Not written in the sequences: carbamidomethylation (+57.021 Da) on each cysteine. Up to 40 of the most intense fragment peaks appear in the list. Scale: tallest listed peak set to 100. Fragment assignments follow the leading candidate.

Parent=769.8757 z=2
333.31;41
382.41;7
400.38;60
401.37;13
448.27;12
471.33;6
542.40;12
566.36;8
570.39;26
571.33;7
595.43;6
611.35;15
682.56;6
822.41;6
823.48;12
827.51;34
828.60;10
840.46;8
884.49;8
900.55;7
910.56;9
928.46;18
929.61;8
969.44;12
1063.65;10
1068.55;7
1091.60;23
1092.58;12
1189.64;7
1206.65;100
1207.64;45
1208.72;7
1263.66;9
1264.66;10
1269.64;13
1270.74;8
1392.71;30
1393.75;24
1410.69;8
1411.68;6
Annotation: 333.31 -> y3, 448.27 -> y4, 611.35 -> y5, 840.46 -> y7, 969.44 -> y8, 1068.55 -> y9, 1269.64 -> y11, 471.33 -> b4, 570.39 -> b5, 827.51 -> b7, 928.46 -> b8, 1091.60 -> b9, 1206.65 -> b10, 1263.66 -> b11, 1392.71 -> b12, 822.41 -> y7-H2O, 823.48 -> y7-NH3, 682.56 -> b6-NH3, 910.56 -> b8-H2O, 1189.64 -> b10-NH3, 542.40 -> a5, 900.55 -> a8, 1063.65 -> a9, 571.33 -> b5 isotope, 828.60 -> b7 isotope, 929.61 -> b8 isotope, 1092.58 -> b9 isotope, 1207.64 -> b10 isotope, 1270.74 -> y11 isotope, 1393.75 -> b12 isotope
ID: IRSNVEQTYDGEK
Match confidence: 99%
Close rivals: none in contention
PTMs: none
Chemical formula: C64H103N19O25
Calculated monoisotopic mass: 1537.7372 Da
Mass error: -0.3 ppm
Bond coverage: 10 of 12
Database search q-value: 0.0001
Species: Bdellovibrio bacteriovorus
Observed mass: 1537.737 Da
Stretches of unproven order: I1-R2, S3-N4

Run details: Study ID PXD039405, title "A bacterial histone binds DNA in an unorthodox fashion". Sample conditions: organism: Bdellovibrio bacteriovorus; material: cells; extract: sucrose gradient top fraction (soluble cytosolic proteins); method: LTQ Orbitrap Velos, CID, 120 min stepped gradient. Proteins were subjected to digestion with trypsin. Tandem mass spectra were obtained by CID. Low-resolution MS/MS; allow 0.5 m/z on fragment masses.